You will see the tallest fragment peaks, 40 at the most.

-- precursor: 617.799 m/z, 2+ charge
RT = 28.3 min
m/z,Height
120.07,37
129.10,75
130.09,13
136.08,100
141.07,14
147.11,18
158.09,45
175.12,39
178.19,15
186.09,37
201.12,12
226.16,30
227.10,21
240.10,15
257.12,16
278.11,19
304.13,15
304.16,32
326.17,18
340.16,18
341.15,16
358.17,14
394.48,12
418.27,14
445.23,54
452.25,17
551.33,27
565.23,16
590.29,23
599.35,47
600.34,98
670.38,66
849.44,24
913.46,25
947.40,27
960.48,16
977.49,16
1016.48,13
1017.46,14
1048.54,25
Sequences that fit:
* ASYNEPKPEVT (near certain)
PTMs: none
Chemical formula: C54H83N13O20
Explained intensity: 37%
Bond coverage: 5 of 10
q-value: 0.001
Protein: Testis-expressed protein 2 (TEX2, Q8IWB9)
Organism: Homo sapiens
Neutral mass: 1233.583 Da
Termini: one end was not made by the enzyme
Residues whose order the peaks leave open: A1-Y3, N4-E5, P6-K7, P8-E9
What each peak is:
y(1)	120.07
imm. Y	136.08
b(2)-H2O	141.07
y(2)-H2O	201.12
b(3)-H2O	304.13
int(PEV)	326.17
int(NEP)	341.15
y(4)	445.23
int(EPKP)	452.25
int(PKPEV)	551.33
b(5)	565.23
y(6)	670.38
y(8)	913.46
b(9)	1016.48

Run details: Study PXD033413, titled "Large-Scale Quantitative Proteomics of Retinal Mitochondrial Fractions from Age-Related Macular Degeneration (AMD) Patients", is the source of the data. The sample derives from Homo sapiens. Recorded for this sample: material: retinal pigment epithelium, organelle-enriched fraction; clinical group: early AMD (Minnesota Grading System stage 2). Digestion protease: trypsin. Data acquired on Orbitrap Fusion Lumos.